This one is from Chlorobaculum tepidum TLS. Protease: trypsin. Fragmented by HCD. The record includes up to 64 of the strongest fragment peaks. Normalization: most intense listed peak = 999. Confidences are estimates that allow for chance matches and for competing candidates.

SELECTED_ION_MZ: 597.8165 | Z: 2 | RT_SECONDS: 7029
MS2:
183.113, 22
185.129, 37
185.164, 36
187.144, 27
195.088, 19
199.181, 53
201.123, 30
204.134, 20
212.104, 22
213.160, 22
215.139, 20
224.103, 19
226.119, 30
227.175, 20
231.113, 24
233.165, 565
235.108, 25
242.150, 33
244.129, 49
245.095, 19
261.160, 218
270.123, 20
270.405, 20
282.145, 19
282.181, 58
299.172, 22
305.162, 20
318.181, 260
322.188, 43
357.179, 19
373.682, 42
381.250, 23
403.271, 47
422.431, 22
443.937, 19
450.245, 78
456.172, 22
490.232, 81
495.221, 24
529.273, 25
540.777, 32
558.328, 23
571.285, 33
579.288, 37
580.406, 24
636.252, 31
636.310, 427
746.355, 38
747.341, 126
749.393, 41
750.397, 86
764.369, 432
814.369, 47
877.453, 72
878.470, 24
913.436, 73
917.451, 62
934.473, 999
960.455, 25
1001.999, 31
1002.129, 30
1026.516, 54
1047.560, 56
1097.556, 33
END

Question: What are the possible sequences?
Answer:
  FLGLQGEQFR - 99%

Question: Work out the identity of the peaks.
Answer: a2+ 233.165, LQ internal 242.150, b2+ 261.160, GLQ internal 299.172, y2-NH3+ 305.162, b3+ 318.181, y2+ 322.188, y6-H2O++ 373.682, y3+ 450.245, y4+ 579.288, y5+ 636.310, y6-H2O+ 746.355, y6-NH3+ 747.341, y6+ 764.369, y7+ 877.453, y8-NH3+ 917.451, y8+ 934.473, y9+ 1047.560

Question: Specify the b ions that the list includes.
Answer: b2 and b3.